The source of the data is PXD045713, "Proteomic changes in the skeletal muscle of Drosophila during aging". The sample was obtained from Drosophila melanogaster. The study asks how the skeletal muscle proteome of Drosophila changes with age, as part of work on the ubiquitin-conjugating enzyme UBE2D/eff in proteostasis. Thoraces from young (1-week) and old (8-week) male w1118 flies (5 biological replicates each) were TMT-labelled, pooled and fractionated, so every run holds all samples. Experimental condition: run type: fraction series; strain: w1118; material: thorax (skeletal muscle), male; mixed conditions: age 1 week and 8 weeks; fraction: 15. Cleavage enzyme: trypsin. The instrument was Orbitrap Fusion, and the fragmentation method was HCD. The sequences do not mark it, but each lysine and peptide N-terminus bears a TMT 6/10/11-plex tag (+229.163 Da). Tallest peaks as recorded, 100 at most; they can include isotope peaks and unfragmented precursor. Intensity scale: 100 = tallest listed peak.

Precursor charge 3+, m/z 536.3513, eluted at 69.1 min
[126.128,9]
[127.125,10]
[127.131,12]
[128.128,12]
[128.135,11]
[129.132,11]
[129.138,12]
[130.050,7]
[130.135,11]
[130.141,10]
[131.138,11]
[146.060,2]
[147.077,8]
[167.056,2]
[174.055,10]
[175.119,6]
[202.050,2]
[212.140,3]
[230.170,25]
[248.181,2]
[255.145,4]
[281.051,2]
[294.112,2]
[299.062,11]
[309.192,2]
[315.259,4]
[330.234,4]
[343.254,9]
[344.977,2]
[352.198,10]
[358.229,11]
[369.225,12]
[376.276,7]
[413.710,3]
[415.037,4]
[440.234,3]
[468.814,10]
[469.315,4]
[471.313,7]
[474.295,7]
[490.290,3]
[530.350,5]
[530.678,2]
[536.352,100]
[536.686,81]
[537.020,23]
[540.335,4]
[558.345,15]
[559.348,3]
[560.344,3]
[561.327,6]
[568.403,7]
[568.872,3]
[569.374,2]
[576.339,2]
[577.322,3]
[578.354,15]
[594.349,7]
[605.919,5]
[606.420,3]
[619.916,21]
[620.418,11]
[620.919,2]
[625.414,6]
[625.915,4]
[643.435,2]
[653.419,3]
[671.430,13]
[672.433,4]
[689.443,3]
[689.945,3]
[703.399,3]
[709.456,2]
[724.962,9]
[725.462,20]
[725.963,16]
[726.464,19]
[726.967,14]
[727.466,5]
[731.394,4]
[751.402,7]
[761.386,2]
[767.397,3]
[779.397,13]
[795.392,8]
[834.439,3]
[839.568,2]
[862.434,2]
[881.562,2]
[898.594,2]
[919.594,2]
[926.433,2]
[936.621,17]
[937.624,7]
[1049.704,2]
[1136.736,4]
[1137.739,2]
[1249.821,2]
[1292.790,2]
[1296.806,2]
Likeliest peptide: QLSLPLKPPR
Probability correct: 99%
Other candidates: -
PTMs: only the fixed ones
Formula: C69[13C]8H133N17[15N]2O17
Matched intensity: 67%
Cleavages seen: 8 of 9
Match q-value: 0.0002
Annotated peaks:
536.352,precursor(3+)
536.686,precursor(3+) isotope
230.170,cleaved tag
537.020,precursor(3+) 2nd isotope
619.916,b7(2+)
936.621,y6
558.345,b3
671.430,b4
128.128,tag reporter
369.225,y3
127.131,tag reporter
129.138,tag reporter
130.135,tag reporter
620.418,b7(2+) isotope
129.132,tag reporter
128.135,tag reporter
131.138,tag reporter
358.229,b1
130.141,tag reporter
352.198,y3-NH3
127.125,tag reporter
468.814,y6(2+)
126.128,tag reporter
471.313,b2
568.403,internal PLK
937.624,y6 isotope
625.414,y9(2+)
175.119,y1
530.350,precursor-H2O(3+)
625.915,y9(2+) isotope
469.315,y6(2+) isotope
540.335,b3-H2O
1136.736,y8
255.145,y2-NH3
330.234,a1
672.433,b4 isotope
559.348,b3 isotope
653.419,b4-H2O
568.872,y8(2+)
643.435,a4
1249.821,y9
919.594,y6-NH3
839.568,y5
620.919,b7(2+) 2nd isotope
1137.739,y8 isotope
1049.704,y7
709.456,y4-NH3
569.374,y8(2+) isotope
881.562,b6
530.678,precursor-NH3(3+)